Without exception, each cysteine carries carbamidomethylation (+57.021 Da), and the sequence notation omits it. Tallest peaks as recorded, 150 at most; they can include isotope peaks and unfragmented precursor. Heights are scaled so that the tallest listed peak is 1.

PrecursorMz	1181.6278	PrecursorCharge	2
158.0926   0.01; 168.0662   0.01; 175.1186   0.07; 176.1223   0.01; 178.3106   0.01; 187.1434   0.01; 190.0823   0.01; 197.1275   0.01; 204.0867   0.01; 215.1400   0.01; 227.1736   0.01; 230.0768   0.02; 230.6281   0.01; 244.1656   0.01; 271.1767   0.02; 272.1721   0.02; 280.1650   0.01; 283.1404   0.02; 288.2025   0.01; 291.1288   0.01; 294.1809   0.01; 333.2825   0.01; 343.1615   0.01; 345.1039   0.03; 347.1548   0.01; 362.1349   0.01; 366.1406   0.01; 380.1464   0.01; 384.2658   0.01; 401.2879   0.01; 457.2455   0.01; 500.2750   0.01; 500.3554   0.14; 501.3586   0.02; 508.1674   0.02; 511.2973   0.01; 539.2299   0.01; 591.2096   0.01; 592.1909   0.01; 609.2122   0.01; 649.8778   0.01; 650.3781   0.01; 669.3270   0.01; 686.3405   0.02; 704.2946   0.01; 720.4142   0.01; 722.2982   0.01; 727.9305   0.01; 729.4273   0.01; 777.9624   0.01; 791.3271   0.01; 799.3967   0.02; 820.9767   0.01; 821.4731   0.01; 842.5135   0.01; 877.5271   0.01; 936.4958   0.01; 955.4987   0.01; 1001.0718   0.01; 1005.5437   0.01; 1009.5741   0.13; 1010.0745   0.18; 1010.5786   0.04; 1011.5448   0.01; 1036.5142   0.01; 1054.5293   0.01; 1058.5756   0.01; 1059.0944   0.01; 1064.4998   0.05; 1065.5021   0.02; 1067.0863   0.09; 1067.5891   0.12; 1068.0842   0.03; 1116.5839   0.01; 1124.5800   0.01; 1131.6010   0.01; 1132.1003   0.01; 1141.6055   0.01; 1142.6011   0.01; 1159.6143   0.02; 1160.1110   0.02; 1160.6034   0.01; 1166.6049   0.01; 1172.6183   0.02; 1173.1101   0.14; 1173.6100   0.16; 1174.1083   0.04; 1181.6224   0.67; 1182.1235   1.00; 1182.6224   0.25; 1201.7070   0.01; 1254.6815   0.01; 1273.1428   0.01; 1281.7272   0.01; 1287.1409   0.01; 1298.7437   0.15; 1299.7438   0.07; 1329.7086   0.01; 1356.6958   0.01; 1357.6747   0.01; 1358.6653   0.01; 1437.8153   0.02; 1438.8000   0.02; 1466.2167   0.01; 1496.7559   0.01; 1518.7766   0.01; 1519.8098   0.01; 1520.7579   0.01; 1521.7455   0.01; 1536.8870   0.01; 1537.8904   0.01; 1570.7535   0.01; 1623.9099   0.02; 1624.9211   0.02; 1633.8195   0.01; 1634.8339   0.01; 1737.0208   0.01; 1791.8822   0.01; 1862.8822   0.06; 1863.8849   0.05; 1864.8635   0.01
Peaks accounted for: 175.1186 is y1, 288.2025 is y2, 401.2879 is y3, 500.3554 is y4, 729.4273 is y6, 842.5135 is y7, 1298.7437 is y11, 649.8778 is y11^2, 727.9305 is y12^2, 820.9767 is y14^2, 877.5271 is y15^2, 1009.5741 is y17^2, 1067.0863 is y18^2, 230.0768 is b2, 345.1039 is b3, 508.1674 is b4, 609.2122 is b5, 722.2982 is b6, 1064.4998 is b9, 1357.6747 is b12, 1633.8195 is b14, 1862.8822 is b16, 158.0926 is y1-17, 271.1767 is y2-17, 1281.7272 is y11-17, 1437.8153 is y12-17, 1536.8870 is y13-17, 1623.9099 is y14-17, 1058.5756 is y18-17^2, 591.2096 is b5-18, 592.1909 is b5-17, 704.2946 is b6-18, 791.3271 is b7-18, 1172.6183 is p-18^2, 1173.1101 is p-17^2, 1181.6224 is p^2, 187.1434 is internal TL-28, 197.1275 is internal PV, 215.1400 is internal TL, 227.1736 is internal IL, 294.1809 is internal PPV, 343.1615 is internal LND, 362.1349 is internal DYT-18, 380.1464 is internal DYT, 457.2455 is internal PPVY, 176.1223 is y1 M+1, 501.3586 is y4 M+1, 650.3781 is y11^2 M+1, 821.4731 is y14^2 M+1, 1010.0745 is y17^2 M+1, 1010.5786 is y17^2 M+2, 1065.5021 is b9 M+1, 1067.5891 is y18^2 M+1, 1068.0842 is y18^2 M+2, 1173.6100 is p-17^2 M+1, 1174.1083 is p-17^2 M+2, 1182.1235 is p^2 M+1, 1182.6224 is p^2 M+2, 1299.7438 is y11 M+1, 1537.8904 is y13-17 M+1, 1624.9211 is y14-17 M+1, 1634.8339 is b14 M+1, 1863.8849 is b16 M+1
Leading candidate: NDDYTLSVRPPVYLNDVILR
Confidence in the match: very high, 99%
PTMs: none | Formula: C106H168N28O33 | Bonds covered: 14 of 19 | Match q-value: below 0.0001 | Protein: Glutamate receptor (GRID2, A0A6J2DJ09) | Protein positions: 139-158 | Organism: Zalophus californianus | Residues whose order the peaks leave open: N1-D2, S7-V8, P10-V12, N15-D16

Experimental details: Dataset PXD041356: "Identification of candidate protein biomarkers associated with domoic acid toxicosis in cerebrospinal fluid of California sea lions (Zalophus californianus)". This sample is of Zalophus californianus origin. The sample: material: cerebrospinal fluid; setting: stranded animals in rehabilitation, collected post-mortem. The peptides come from proteins digested with trypsin. The instrument in this experiment was Orbitrap Fusion Lumos.